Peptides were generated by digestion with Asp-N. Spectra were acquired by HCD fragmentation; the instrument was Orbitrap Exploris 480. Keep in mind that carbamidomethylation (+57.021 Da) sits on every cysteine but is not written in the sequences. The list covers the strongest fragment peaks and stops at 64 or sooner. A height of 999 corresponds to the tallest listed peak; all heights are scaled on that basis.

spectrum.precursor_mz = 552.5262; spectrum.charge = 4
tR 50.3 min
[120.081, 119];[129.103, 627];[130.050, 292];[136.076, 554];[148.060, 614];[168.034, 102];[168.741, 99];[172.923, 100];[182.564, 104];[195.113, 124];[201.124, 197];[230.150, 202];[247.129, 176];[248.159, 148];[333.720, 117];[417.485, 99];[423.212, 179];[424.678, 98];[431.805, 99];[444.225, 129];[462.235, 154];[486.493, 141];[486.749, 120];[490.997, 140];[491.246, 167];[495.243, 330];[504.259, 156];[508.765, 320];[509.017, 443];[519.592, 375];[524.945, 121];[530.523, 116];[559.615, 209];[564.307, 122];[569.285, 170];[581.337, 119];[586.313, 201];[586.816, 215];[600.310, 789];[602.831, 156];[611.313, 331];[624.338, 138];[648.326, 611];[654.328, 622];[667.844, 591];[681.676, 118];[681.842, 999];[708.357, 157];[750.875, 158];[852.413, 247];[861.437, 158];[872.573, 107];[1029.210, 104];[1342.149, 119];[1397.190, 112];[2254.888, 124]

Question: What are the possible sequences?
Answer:
#1 DSNSRRATTPLYHGFKEVE - very high, 99%

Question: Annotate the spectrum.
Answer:
m/z 120.081: immonium F
m/z 130.050: y1-H2O
m/z 136.076: immonium Y
m/z 148.060: y1
m/z 247.129: y2
m/z 423.212: y7 2+
m/z 462.235: internal GFKE
m/z 495.243: b9 2+
m/z 519.592: b14 3+
m/z 600.310: b11 2+
m/z 611.313: b16 3+
m/z 654.328: b17 3+
m/z 681.842: b12 2+
m/z 708.357: y6
m/z 852.413: b15 2+